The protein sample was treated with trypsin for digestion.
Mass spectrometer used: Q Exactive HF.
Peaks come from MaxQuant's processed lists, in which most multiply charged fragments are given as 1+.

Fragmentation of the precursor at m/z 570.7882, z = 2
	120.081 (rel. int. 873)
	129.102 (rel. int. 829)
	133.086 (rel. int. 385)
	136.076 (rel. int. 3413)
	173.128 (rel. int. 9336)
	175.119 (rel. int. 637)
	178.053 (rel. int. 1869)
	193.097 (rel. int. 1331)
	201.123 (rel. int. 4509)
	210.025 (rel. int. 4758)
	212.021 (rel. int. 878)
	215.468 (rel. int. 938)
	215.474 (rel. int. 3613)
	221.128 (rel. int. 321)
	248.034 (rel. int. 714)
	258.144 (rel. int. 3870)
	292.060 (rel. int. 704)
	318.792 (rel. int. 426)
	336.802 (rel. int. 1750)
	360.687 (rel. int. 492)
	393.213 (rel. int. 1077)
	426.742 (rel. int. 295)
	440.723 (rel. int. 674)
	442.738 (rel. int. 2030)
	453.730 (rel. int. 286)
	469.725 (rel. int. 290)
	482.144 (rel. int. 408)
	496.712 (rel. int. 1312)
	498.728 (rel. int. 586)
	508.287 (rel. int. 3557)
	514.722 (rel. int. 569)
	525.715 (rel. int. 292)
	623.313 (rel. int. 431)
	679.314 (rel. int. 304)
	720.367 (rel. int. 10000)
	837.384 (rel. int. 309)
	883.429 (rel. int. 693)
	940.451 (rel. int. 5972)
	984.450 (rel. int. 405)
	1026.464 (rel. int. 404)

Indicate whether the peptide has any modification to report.
No modification to report.

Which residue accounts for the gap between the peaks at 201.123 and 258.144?
Observed difference: 57.021. Matching residue: glycine (G). Residue mass: 57.021.

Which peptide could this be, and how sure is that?
SLGYPDGIYR
Probability: 0.99
Next best: nothing close

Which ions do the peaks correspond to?
mz,ion
175.12,y1
508.29,y4
623.31,y5
720.37,y6
360.69,y6++
883.43,y7
940.45,y8
201.12,b2
258.14,b3
173.13,a2
136.08,Imm-Y